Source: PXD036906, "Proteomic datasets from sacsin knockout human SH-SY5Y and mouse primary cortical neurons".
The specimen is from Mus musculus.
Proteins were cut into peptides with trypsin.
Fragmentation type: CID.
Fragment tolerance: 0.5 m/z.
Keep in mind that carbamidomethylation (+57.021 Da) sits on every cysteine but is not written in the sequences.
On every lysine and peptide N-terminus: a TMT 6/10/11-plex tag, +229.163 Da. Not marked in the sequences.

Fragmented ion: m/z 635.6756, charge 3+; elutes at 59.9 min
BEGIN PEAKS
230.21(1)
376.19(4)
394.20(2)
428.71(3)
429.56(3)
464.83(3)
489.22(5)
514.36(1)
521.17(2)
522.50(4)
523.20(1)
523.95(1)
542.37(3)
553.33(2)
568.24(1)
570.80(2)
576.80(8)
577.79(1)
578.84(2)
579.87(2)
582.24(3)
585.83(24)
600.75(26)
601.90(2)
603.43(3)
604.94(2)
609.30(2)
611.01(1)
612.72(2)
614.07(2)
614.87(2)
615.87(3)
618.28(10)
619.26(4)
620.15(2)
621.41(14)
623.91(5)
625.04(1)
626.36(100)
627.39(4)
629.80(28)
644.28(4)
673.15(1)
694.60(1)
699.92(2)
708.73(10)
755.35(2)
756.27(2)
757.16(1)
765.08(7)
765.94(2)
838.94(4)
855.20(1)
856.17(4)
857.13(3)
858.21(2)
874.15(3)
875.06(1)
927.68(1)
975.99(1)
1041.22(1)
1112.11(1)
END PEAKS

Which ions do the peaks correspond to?
376.19 [y1+] | 429.56 [b6++] | 489.22 [y2+] | 618.28 [y3+] | 619.26 [y3+ iso1] | 629.80 [p-H2O+++] | 644.28 [b10++] | 708.73 [b11++]

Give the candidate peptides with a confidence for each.
SVHSFAADNEELK
Confidence in the match: 0.99
Also possible: -

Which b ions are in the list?
b6, b10 and b11.

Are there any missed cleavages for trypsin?
None present.

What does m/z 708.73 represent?
m/z: 708.73 | Ion: b11++ | Description: the first 11 residues (SVHSFAADNEE), charge 2+

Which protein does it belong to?
FYVE, RhoGEF and PH domain-containing protein 4 (Fgd4, Q91ZT5), residues 716 to 728.